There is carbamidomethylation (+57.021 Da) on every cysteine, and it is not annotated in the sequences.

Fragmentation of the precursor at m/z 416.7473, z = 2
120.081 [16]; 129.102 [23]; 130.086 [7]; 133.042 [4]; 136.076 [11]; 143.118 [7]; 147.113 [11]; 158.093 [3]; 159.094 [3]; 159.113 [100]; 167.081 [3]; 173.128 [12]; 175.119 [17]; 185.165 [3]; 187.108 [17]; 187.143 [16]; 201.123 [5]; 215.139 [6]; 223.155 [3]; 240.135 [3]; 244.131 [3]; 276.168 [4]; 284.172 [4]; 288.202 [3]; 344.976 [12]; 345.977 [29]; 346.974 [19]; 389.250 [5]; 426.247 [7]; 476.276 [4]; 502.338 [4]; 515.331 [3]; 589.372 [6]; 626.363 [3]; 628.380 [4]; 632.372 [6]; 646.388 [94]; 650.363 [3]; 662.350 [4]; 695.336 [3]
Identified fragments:
158.093  y1-NH3
159.113  a2
173.128  int(SL-CO)
175.119  y1
187.108  b2
187.143  int(LT-CO)
201.123  int(SL)
215.139  int(LT)
244.131  b3
276.168  y2
389.250  y3
502.338  y4
589.372  y5
628.380  y6-H2O
646.388  y6
ID: SVGSLLTR
Probability correct: 0.50
Lower-ranked matches: SVGSILTR (prob. 0.50)
Precursor neutral mass: 831.480 Da

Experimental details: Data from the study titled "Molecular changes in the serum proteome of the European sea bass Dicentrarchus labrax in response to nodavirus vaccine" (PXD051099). The specimen is from Dicentrarchus labrax. The peptides result from digestion with trypsin. Analysis was carried out on Orbitrap Exploris 480.